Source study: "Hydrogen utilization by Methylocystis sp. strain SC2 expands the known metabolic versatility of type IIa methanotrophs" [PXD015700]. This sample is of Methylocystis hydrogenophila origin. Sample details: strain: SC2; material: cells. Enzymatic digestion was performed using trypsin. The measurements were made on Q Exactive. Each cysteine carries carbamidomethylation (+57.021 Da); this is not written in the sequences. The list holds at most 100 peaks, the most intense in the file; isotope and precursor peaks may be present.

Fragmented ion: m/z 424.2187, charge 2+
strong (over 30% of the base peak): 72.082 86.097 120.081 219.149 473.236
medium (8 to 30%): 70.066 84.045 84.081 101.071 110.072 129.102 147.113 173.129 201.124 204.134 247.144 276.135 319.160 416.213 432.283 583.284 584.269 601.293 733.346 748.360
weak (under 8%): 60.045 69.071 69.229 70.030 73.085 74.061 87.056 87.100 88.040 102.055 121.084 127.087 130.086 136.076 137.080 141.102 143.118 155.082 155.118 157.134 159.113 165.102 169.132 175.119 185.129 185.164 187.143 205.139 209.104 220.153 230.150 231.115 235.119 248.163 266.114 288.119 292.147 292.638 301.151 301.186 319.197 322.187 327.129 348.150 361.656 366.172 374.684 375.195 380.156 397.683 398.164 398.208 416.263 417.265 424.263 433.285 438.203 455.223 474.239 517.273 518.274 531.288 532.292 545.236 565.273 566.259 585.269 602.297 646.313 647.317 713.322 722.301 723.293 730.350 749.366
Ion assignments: 70.066 [Imm-P] | 72.082 [Imm-V] | 73.085 [Imm-V iso1] | 84.045 [Imm-Q-NH3] | 84.081 [Imm-K-NH3] | 88.040 [Imm-D] | 101.071 [Imm-Q] | 120.081 [Imm-F] | 121.084 [Imm-F iso1] | 127.087 [int. GP-CO] | 129.102 [y1-H2O] | 130.086 [y1-NH3] | 147.113 [y1] | 155.082 [int. GP] | 204.134 [y2] | 205.139 [y2 iso1] | 219.149 [a2] | 220.153 [a2 iso1] | 247.144 [b2] | 276.135 [int. FQ] | 292.147 [y6-H2O²⁺] | 292.638 [y6-NH3²⁺] | 301.151 [y6²⁺] | 319.160 [y3] | 327.129 [int. GPDG] | 366.172 [y7-NH3²⁺] | 374.684 [y7²⁺] | 398.164 [int. QGPD] | 398.208 [y4-H2O] | 416.213 [y4] | 455.223 [y5-H2O] | 473.236 [y5] | 474.239 [y5 iso1] | 583.284 [y6-H2O] | 584.269 [y6-NH3] | 585.269 [y6-NH3 iso1] | 601.293 [y6] | 602.297 [y6 iso1] | 730.350 [y7-H2O] | 748.360 [y7] | 749.366 [y7 iso1]
Proposed peptides: {"VFQGPDGK": "99%"}
Mods: none
Calculated mass: 846.4236 Da
Mass error: -0.8 ppm
Backbone bonds with an ion: 7 of 7
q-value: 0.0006
Stretches of unproven order: none